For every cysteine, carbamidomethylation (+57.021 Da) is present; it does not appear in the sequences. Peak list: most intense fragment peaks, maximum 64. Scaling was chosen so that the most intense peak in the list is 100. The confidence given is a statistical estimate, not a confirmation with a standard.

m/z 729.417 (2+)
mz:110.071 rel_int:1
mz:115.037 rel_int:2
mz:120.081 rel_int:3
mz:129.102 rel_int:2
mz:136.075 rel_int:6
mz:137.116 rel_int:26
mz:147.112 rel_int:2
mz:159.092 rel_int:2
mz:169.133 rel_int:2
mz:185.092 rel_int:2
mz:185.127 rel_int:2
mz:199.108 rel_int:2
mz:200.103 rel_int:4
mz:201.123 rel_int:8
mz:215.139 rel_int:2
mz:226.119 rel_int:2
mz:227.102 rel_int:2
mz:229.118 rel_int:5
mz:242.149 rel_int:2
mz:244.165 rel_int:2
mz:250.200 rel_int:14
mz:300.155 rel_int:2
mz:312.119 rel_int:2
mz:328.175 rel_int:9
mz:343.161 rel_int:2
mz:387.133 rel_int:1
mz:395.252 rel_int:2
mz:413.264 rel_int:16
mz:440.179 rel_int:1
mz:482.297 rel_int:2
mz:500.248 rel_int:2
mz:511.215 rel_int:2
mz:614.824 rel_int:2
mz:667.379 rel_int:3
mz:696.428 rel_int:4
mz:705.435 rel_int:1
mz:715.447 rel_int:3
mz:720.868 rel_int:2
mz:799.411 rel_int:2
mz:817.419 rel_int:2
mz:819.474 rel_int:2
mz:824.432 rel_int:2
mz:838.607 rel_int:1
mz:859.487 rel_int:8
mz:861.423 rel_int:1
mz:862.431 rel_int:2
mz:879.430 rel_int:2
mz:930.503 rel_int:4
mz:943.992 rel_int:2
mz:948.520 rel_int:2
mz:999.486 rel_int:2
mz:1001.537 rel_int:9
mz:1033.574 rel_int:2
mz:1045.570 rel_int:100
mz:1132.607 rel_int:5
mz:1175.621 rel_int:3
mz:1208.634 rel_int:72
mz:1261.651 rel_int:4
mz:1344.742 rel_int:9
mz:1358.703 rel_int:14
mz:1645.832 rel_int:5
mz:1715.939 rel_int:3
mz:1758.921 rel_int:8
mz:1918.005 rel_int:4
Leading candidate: IK(+8)YPENFFLLR(+10)
Reliability: high, 99%
Competing matches: none found
PTMs: a heavy SILAC label on K2 and a heavy SILAC label on R11; Chemical formula: C59[13C]12H106N10[15N]6O16; Measured neutral mass: 1456.819 Da; Order not fixed by the main ion series: F7-L10
Fragment matches:
120.081 → imm(F)
136.075 → imm(Y)
185.127 → y1
199.108 → PE-28 internal
227.102 → PE internal
250.200 → b2
395.252 → b3-18
413.264 → b3
705.435 → y5
819.474 → y6
930.503 → y7-18
948.520 → y7
1045.570 → y8
1208.634 → y9
1344.742 → y10

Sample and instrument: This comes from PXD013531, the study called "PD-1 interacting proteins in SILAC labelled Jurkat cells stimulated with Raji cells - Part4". Derived from Homo sapiens. Sample conditions: strain: Jurkat T cells with heavy-labelled Raji B cells; material: PD-1-OST affinity-purified complexes from cell lysate; extract: Strep-Tactin affinity purification. The protein sample was treated with trypsin for digestion. Run on Orbitrap Fusion Lumos. Charge deconvolution was applied to those fragments whose charge was readable.